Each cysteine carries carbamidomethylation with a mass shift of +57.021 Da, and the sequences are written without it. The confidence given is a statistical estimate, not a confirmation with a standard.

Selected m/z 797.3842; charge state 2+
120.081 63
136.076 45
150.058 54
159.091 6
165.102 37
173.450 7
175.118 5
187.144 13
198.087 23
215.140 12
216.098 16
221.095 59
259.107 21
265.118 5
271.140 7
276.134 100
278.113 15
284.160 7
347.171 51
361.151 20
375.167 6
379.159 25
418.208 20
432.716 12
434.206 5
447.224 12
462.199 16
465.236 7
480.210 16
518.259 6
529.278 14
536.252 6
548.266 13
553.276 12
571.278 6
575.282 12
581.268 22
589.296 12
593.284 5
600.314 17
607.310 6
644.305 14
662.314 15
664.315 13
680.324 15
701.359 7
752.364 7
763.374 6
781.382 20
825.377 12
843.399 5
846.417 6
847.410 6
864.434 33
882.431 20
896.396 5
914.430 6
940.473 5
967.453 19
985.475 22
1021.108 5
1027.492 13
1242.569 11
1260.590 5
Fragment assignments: 150.06 y1 +M; 221.10 y2 +A; 276.13 b2 +FQ; 347.17 b3 +A; 418.21 b4 +A; 581.27 b5 +Y; 781.38 b7 +SL; 882.43 b8 +T; 1260.59 b11 +YNT; 259.11 b2-NH3; 763.37 b7-H2O; 1027.49 b9-H2O; 1242.57 b11-H2O; 553.28 a5; 187.14 internal LT-CO; 198.09 internal NT-H2O; 215.14 internal LT; 216.10 internal NT; 265.12 internal TY; 271.14 internal QAA; 278.11 internal YN; 361.15 internal TYN-H2O; 379.16 internal TYN; 434.21 internal QAAY; 465.24 internal YSLT; 480.21 internal TYNT; 120.08 imm F; 136.08 imm Y
Rank 1: FQAAYSLTYNTIAM
Conf.: 0.99
Intensity explained: 63% | Bond coverage: 9 of 13 | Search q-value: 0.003 | Taxon: Homo sapiens | Measured neutral mass: 1592.754 Da | Peptide ends: one end was not made by the enzyme | Residues whose order the peaks leave open: F1-Q2, S6-L7, Y9-T11

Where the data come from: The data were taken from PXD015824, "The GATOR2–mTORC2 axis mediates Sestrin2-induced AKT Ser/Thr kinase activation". Sample origin: Homo sapiens. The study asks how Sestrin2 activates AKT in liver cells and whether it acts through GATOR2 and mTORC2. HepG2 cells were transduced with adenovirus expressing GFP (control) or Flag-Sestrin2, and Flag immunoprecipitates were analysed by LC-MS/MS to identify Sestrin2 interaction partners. Sample conditions: strain: HepG2; material: cell lysate; extract: anti-Flag pull-down; time: 24 h after adenovirus. Peptides were generated by digestion with trypsin. MS/MS on Orbitrap Fusion, fragmentation by HCD.